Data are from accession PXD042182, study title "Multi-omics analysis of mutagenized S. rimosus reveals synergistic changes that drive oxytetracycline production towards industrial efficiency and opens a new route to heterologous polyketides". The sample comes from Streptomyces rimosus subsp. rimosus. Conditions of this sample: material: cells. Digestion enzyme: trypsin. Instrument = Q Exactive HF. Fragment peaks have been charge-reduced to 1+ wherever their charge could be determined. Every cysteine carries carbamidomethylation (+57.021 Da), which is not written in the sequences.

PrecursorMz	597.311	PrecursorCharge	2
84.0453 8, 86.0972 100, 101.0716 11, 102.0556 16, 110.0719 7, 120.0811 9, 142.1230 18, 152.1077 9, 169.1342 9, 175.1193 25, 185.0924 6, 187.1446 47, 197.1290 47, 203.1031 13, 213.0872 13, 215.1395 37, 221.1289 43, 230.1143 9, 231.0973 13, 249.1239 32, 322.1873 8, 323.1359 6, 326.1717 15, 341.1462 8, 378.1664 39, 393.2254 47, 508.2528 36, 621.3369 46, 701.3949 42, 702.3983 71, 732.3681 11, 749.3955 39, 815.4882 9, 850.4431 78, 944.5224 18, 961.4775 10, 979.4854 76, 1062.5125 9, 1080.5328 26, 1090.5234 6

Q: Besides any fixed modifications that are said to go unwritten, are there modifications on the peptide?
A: No, nothing to report.

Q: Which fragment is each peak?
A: immonium E-H2O at 84.05 | immonium L/I at 86.10 | immonium Q at 101.07 | immonium E at 102.06 | immonium F at 120.08 | y1 at 175.12 | a2 at 187.14 | b2-H2O at 197.13 | internal TE-CO at 203.10 | internal TE-H2O at 213.09 | b2 at 215.14 | internal TQ at 230.11 | internal TE at 231.10 | y2 at 322.19 | b3-H2O at 326.17 | y3 at 393.23 | y4 at 508.25 | y5 at 621.34 | y6-NH3 at 732.37 | y6 at 749.40 | y7 at 850.44 | y8-H2O at 961.48 | y8 at 979.49 | y9 at 1080.53

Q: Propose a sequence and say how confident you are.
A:
1. LTETQLDAFR [confident, 99%]

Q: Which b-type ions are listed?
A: b2.

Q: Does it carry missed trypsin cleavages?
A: Missed cleavages: none.

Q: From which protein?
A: Pyruvate dehydrogenase E1 component (aceE1, A0ABY3Z6V9), residues 170 to 179.

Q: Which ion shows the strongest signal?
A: At m/z 86.0972: immonium L/I, corresponding to the immonium ion of leucine or isoleucine.